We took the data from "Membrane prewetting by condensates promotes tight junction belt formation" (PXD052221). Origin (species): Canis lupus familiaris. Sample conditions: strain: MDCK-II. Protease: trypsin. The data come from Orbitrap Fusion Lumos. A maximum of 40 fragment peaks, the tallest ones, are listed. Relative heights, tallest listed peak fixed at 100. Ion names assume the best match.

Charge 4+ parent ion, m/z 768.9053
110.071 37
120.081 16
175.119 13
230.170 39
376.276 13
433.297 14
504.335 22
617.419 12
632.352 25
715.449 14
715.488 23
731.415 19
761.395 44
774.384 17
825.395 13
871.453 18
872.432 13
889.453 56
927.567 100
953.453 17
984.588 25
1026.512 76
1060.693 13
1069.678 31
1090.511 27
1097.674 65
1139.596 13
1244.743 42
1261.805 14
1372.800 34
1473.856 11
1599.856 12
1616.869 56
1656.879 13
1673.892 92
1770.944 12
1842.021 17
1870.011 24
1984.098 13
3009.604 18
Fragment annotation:
110.07,Imm-H
120.08,Imm-F
175.12,y1
230.17,intact tag
632.35,y6-CH4SO
715.49,b2
761.40,y7-CH4SO
825.40,y7
889.45,y8-CH4SO
927.57,b4
953.45,y8
984.59,b5
1026.51,y9-CH4SO
1069.68,a6
1090.51,y9
1097.67,b6
1139.60,y10-CH4SO
1244.74,b7
1372.80,b8
1599.86,b10-NH3
1616.87,b10
1656.88,b11-NH3
1673.89,b11
1770.94,b12
1842.02,a13
1870.01,b13
Assignment: (+229.16)-QK(+229.16)PDGIFQEDGPVIHQEM(+15.99)IGGFR, 99%
Modifications: a TMT 6/10/11-plex tag on the N-terminus, a TMT 6/10/11-plex tag on K2 and oxidation on M18
Calculated monoisotopic mass: 3071.5904 Da
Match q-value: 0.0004
Protein: Complement C3 (C3, Q2UVX4)
Protein positions: 1111-1133
Stretches of unproven order: Q1-K2, P3-D4, E9-D10, E17-F22